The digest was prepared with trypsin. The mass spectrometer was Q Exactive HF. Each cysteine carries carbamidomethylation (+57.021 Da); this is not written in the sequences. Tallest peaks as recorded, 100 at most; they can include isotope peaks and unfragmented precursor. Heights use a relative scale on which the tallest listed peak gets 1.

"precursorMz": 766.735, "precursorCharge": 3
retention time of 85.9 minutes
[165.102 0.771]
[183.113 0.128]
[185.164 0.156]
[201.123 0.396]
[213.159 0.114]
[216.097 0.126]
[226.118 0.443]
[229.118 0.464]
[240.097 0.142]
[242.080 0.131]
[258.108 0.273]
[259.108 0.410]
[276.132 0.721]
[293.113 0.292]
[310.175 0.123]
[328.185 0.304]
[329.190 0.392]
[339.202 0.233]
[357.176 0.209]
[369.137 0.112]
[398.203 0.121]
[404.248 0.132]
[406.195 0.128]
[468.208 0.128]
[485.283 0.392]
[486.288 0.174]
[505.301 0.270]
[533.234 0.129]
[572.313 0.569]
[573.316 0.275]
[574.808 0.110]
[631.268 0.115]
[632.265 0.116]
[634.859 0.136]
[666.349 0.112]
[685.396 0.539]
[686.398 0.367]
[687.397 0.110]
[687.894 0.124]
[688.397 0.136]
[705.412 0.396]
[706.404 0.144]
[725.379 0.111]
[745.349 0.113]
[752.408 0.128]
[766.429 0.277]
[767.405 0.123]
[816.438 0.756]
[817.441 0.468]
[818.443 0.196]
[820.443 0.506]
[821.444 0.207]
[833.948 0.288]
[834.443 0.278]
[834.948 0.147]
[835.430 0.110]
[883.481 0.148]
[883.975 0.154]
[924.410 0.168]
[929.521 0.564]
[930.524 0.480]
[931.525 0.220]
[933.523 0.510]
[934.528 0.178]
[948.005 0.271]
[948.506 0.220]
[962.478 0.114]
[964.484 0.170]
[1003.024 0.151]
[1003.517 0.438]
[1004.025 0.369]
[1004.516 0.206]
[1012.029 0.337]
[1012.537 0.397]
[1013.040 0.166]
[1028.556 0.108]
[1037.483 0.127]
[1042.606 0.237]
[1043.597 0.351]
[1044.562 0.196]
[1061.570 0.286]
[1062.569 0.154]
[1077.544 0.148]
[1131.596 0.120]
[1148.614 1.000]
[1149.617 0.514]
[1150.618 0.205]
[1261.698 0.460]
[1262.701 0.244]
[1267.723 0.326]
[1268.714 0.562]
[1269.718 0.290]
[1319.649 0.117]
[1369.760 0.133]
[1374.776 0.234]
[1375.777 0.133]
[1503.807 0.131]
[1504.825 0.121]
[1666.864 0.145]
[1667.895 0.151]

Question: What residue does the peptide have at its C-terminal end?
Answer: Residue: lysine (K).

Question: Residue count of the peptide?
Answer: 19 amino acid residues.

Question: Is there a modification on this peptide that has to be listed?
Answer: Nope.

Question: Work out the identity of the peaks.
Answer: 404.248 (y3+); 505.301 (y4+); 705.412 (y6+); 820.443 (y7+); 933.523 (y8+); 1061.570 (y9+); 1148.614 (y10+); 574.808 (y10++); 1261.698 (y11+); 1374.776 (y12+); 687.894 (y12++); 1503.807 (y13+); 752.408 (y13++); 1666.864 (y14+); 833.948 (y14++); 883.481 (y15++); 948.005 (y16++); 276.132 (b2+); 533.234 (b4+); 924.410 (b7+); 1037.483 (b8+); 1012.029 (b17++); 688.397 (y6-NH3+); 1044.562 (y9-NH3+); 1131.596 (y10-NH3+); 259.108 (b2-NH3+); 1003.024 (b17-H2O++); 1003.517 (b17-NH3++); 357.176 (internal-QEV); 406.195 (internal-YEL); 821.444 (y7+ iso1); 834.443 (y14++ iso1); 834.948 (y14++ iso2); 883.975 (y15++ iso1); 934.528 (y8+ iso1); 948.506 (y16++ iso1); 1004.025 (b17-NH3++ iso1); 1012.537 (b17++ iso1); 1013.040 (b17++ iso2); 1062.569 (y9+ iso1); 1149.617 (y10+ iso1); 1150.618 (y10+ iso2); 1262.701 (y11+ iso1); 1375.777 (y12+ iso1)

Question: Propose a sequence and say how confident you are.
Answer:
- FQQEVYELLSQLDSITKEK | confident
Likely interfering peptide: EVVLSAGSIATPQILMLSGVGPR, 3+, precursor 765.76. Ions: 229.118 (b2+); 328.185 (b3+); 329.190 (y3+); 485.283 (y5+); 572.313 (y6+); 685.396 (y7+); 816.438 (y8+); 929.521 (y9+); 1028.556 (b11+); 1042.606 (y10+); 1267.723 (y12+)